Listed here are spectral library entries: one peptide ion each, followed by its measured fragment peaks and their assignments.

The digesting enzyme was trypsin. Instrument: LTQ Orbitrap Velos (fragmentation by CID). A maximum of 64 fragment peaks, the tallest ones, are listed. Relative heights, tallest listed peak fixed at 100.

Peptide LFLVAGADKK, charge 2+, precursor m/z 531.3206
201.123 4
233.165 62 a2
251.150 6
257.197 12 y2-H2O
261.160 60 b2
275.208 74 y2
278.152 6
288.203 13
289.162 4
315.130 9 int AGAD
329.222 5
360.227 5 int FLV
374.244 58 b3
391.236 5
392.240 7 y8-H2O++
393.237 4
401.245 57 y8++
428.215 7
431.265 9 int FLVA
436.252 8
445.317 19 a4
461.271 4 y4
471.769 12
473.314 23 b4
474.779 25 y9++
499.333 5
500.282 9 y5-H2O
511.280 6
513.810 5
514.310 5
516.355 8 a5
518.294 56 y5
519.785 13
520.271 10
541.773 4
542.275 5
544.349 15 b5
571.319 7 y6-H2O
579.553 8
579.808 5
589.331 95 y6
601.374 5 b6
604.320 24
604.571 31
627.366 6
628.368 13
629.366 18
645.326 6
654.335 5
665.345 4
672.411 9 b7
688.398 79 y7
741.453 8
742.452 15
770.346 4
778.428 5
779.431 8
783.467 4 y8-H2O
787.434 81 b8
801.482 100 y8
909.469 4
910.467 17
915.533 11 b9
933.542 8
ID confidence: firm

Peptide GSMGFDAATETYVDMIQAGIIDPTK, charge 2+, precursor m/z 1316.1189
460.240 20 y4
573.324 17 y5
648.243 6 b7-H2O
686.406 8 y6
719.280 10 b8-H2O
737.287 9 b8
743.428 43 y7
802.310 7
814.467 45 y8
820.322 12 b9-H2O
838.337 7 b9
924.514 6 y9-H2O
925.501 28 y9-NH3
931.361 6
942.525 65 y9
949.367 22 b10-H2O
967.388 13 b10
1032.416 8
1050.416 14 b11-H2O
1055.614 39 y10
1068.426 10 b11
1184.636 11
1186.654 42 y11
1195.473 10
1196.456 6
1213.481 25 b12-H2O
1226.266 5
1226.648 7
1226.976 8
1227.331 9
1227.604 6
1227.938 5
1231.491 13 b12
1244.583 10
1283.695 6
1284.677 7
1285.654 6
1287.334 5
1294.536 7
1296.633 6
1297.628 7
1301.678 100 y12
1400.745 77 y13
1427.591 5
1445.585 19 b14
1446.570 14
1558.620 8 b15-H2O
1563.809 57 y14
1576.628 11 b15
1664.858 70 y15
1671.695 21 b16-H2O
1673.727 7
1689.708 24 b16
1793.898 34 y16
1799.785 8
1800.760 6 b17-NH3
1817.771 13 b17
1870.828 5
1871.803 7
1888.782 12
1894.947 41 y17
1897.911 6
1945.860 5
1965.980 18 y18
ID confidence: firm

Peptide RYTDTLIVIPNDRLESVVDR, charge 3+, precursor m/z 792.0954
278.112 4
349.148 7
487.274 67 y8++
499.335 8
519.218 8 b4-NH3
536.245 69 b4
575.314 23 y5
581.308 4
595.350 17
598.405 9
641.823 7 y11-NH3++
642.321 8 y11-NH3++ iso1
650.337 9 y11++
680.363 4
705.044 19
713.428 5
750.375 9 b6
764.367 4
771.742 4
772.415 9
774.387 6
774.582 14
775.381 4
777.425 13
779.928 4
780.094 4
780.420 11
781.074 5
799.435 5 y7-H2O
817.444 6 y7
842.475 7
863.463 11 b7
890.391 10
900.488 22 b15++
911.506 8 y16-NH3++
920.019 95 y16++
922.009 4
941.547 6
962.526 12 b8
973.031 4
973.550 6 y8
993.542 5 b17++
1028.562 5
1040.645 7
1043.069 7 b18++
1072.530 6
1075.619 11 b9
1079.077 4
1088.087 5
1088.598 11
1089.078 5
1091.586 6 b19-H2O++
1092.079 19 b19-NH3++
1100.585 100 b19++
1109.592 20 y19++
1120.603 19
1158.131 5
1158.619 9
1185.608 8
1189.694 15
1191.710 4
1282.636 11 y11-NH3
1401.734 22 b12
1665.908 4
ID confidence: firm

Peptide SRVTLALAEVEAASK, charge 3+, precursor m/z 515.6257
175.119 5
187.087 6
234.145 34 y2
258.123 21
288.203 8
305.182 18 y3
357.210 6
362.230 12 b7-H2O++
366.696 35
367.193 20 y7++
371.234 46 b7++
376.218 31 y4
389.163 14
392.754 11
397.747 30 b8-H2O++
402.708 40 y8++
403.204 14
405.745 16
406.753 83 b8++
408.210 54
415.729 80
429.894 40
444.678 8
457.275 10
459.250 20 y9++
462.268 24 b9-H2O++
471.273 100 b9++
487.251 7 y5-H2O
497.273 6
499.247 5
501.220 15
502.248 9
503.619 9
505.261 62 y5
526.768 13
531.287 25
572.377 6
583.307 10
585.329 34 b11++
599.821 6
604.329 70 y6
611.840 7 b12-H2O++
619.301 20
620.848 25 b12++
623.349 12
628.377 21 b6
634.019 7
644.333 84
647.361 27 b13-H2O++
656.366 56 b13++
660.370 10
690.879 8 b14-H2O++
699.881 23 b14++
715.362 7 y7-H2O
732.380 24
733.372 79 y7
741.462 31 b7
804.407 25 y8
812.498 10 b8
815.413 30
823.470 11
830.452 35
855.567 5
941.545 9 b9
ID confidence: firm

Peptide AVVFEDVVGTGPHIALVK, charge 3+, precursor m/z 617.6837
191.085 7
219.080 9
225.160 2
229.101 2
257.095 2
270.181 5 b3
277.103 1
288.203 2
305.099 13
307.094 4
350.120 25
352.116 7
389.253 1 y7++
417.248 2 b4
417.763 5 y8++
440.737 11
441.238 27
451.268 2
468.286 3 y9++
496.798 6 y10++
506.257 16
506.759 58
518.212 2
546.273 2
546.340 4
546.831 3
552.262 3
554.980 2
555.314 2
560.982 35 y16+++
565.309 4
585.614 1
595.864 2 y12++
606.789 1
607.278 2
653.379 8 y13++
665.277 2
666.282 3
667.276 1
708.895 1 y14-H2O++
712.374 2
713.378 3
717.901 15 y14++
729.035 1
760.382 2 b7
782.422 2 y15-H2O++
782.932 2
784.419 2
791.435 46 y15++
831.965 3 y16-H2O++
840.969 56 y16++
859.454 2 b8
880.466 51
881.470 100
1011.509 4
1012.512 15
1056.473 4
ID confidence: firm